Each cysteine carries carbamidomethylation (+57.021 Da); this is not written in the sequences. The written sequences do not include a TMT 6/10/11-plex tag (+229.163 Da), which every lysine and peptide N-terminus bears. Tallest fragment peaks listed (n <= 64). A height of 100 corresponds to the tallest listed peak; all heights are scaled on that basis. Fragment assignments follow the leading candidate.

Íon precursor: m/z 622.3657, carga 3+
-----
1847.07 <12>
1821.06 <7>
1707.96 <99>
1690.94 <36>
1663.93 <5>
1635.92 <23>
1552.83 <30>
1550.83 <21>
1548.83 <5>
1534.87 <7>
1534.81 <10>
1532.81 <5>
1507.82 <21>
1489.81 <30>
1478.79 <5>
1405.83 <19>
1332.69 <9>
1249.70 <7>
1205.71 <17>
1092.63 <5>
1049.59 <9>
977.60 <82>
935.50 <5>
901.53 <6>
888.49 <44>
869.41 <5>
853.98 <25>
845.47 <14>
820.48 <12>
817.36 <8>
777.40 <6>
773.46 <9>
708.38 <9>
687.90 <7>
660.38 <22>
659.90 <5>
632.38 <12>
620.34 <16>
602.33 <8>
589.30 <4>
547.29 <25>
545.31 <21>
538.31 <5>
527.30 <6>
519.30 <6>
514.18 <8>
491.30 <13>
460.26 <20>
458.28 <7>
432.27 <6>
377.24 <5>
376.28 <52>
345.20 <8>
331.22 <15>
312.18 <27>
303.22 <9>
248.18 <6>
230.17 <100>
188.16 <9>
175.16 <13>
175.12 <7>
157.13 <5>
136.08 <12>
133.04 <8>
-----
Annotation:
| m/z | ion |
|---|---|
| 376.28 | y(1) +K |
| 491.30 | y(2) +D |
| 620.34 | y(3) +E |
| 977.60 | y(4) +K |
| 1092.63 | y(5) +D |
| 1205.71 | y(6) +L |
| 659.90 | y(7) 2+ +I |
| 1405.83 | y(8) +S |
| 1534.87 | y(9) +E |
| 331.22 | b(1) +T |
| 460.26 | b(2) +E |
| 547.29 | b(3) +S |
| 660.38 | b(4) +I |
| 773.46 | b(5) +L |
| 888.49 | b(6) +D |
| 687.90 | b(8) 2+ +KE |
| 1489.81 | b(9) +D |
| 602.33 | y(3)-H2O |
| 538.31 | y(5)-NH3 2+ |
| 303.22 | a(1) |
| 432.27 | a(2) |
| 519.30 | a(3) |
| 632.38 | a(4) |
| 230.17 | whole tag |
Peptide: TESILDKEDK
Confidence: 99%
Elemental formula: C73[13C]12H144N15[15N]3O27 | Mass error: -0.5 ppm | Matched intensity: 50% | Bonds covered: 9 of 9 | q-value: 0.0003 | Source protein: Ataxin-2-like protein (Atxn2l, Q7TQH0) | Location: 603-612 | Measured neutral mass: 1864.075 Da | Residues the ladder does not order: none

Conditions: Sample origin: Mus musculus. Recorded for this sample: strain: C57BL/6J; genotype: wild type. The sample was digested using trypsin. Spectrometer: Orbitrap Fusion Lumos.